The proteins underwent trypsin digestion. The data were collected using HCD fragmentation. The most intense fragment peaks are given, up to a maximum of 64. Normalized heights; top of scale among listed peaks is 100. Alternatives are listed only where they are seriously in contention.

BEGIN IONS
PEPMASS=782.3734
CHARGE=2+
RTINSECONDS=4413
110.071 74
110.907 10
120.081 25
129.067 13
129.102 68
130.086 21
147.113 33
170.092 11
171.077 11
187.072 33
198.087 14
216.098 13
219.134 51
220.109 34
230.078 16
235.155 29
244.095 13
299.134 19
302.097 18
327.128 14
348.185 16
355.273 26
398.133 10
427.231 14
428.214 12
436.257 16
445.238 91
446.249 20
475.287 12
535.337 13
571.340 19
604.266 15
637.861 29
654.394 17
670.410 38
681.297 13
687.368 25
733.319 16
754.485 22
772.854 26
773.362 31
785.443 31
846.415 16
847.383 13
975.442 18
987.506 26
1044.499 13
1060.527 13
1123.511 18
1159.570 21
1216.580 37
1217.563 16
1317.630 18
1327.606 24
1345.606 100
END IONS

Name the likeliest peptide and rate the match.
KLISEVDSDGDGEIS [very high, 99%]

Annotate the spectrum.
b13 (1345.61); y2 (219.13); b6 (670.41); b12 (1216.58); b7 (785.44); parent-H2O^2+ (773.36); b3 (355.27); b9 (987.51); b13-H2O (1327.61); b11 (1159.57); b5 (571.34); int. DGE (302.10); int. GDG (230.08)

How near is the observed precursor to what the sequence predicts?
Error in ppm: +0.7 (calculated m/z 782.3729).

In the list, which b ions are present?
b3, b5, b6, b7, b9, b11, b12 and b13.